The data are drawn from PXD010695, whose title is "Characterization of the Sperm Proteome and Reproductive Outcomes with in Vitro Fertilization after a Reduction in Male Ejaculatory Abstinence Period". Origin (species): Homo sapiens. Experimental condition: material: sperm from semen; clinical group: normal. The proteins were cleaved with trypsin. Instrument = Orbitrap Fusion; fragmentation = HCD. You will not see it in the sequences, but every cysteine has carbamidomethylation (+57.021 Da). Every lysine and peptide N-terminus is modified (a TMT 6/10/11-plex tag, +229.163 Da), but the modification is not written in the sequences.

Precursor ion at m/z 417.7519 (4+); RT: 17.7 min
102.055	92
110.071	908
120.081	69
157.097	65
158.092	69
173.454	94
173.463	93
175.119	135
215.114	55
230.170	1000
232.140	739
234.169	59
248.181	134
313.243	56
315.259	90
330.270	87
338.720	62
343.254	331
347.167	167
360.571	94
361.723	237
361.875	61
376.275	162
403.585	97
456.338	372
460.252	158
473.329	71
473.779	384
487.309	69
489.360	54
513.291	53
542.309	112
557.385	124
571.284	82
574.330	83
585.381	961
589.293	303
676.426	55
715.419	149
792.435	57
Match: LLEHKEIDGR
Confidence: 99%
PTMs: only the fixed ones
Calculated mass: 1666.9772 Da
Error: +0.8 ppm
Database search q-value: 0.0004
Source protein: 26S proteasome regulatory subunit 10B (PSMC6, P62333)
Residues: 16-25
Residues the ladder does not order: none
Identified fragments:
102.055	92 E immonium
110.071	908 H immonium
120.081	69 ?
157.097	65 ?
158.092	69 y1-NH3+
173.454	94 ?
173.463	93 ?
175.119	135 y1+
215.114	55 y2-NH3+
230.170	1000 tag ion
232.140	739 y2+
234.169	59 ?
248.181	134 ?
313.243	56 ?
315.259	90 a1+
330.270	87 ?
338.720	62 ?
343.254	331 b1+
347.167	167 y3+
360.571	94 b5+++
361.723	237 b4++
361.875	61 y7+++
376.275	162 ?
403.585	97 b6+++
456.338	372 b2+
460.252	158 y4+
473.329	71 ?
473.779	384 y6++
487.309	69 internal KE
489.360	54 ?
513.291	53 ?
542.309	112 y7++
557.385	124 a3+
571.284	82 y5-H2O+
574.330	83 ?
585.381	961 b3+
589.293	303 y5+
676.426	55 ?
715.419	149 internal KEID
792.435	57 ?